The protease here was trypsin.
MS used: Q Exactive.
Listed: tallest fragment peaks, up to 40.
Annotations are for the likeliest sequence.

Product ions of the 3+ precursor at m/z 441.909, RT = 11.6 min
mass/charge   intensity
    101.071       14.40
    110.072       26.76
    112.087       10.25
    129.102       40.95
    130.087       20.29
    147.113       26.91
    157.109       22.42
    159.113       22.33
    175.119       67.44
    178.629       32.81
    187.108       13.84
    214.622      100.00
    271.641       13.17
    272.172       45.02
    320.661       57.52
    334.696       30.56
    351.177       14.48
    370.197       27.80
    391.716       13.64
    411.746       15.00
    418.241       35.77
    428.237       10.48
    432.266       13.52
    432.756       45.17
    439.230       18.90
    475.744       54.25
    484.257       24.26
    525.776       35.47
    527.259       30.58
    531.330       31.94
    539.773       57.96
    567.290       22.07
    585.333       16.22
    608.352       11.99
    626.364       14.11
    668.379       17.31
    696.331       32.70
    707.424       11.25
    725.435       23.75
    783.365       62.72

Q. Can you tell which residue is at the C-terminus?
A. Lysine, written K.

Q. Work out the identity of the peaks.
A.
y1	147.113
y5	585.333
b2²⁺	157.109
b3	428.237
b3²⁺	214.622
b5²⁺	320.661
b6²⁺	370.197
b8²⁺	475.744
b9²⁺	539.773
y1-H2O	129.102
y1-NH3	130.087
int VPNQ	439.230
immonium Q	101.071
immonium R-NH3	112.087

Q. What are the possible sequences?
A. RRDPDVPNQVK (prob. 0.99)

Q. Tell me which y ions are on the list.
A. y1 and y5.

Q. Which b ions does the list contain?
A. b2, b3, b5, b6, b8 and b9.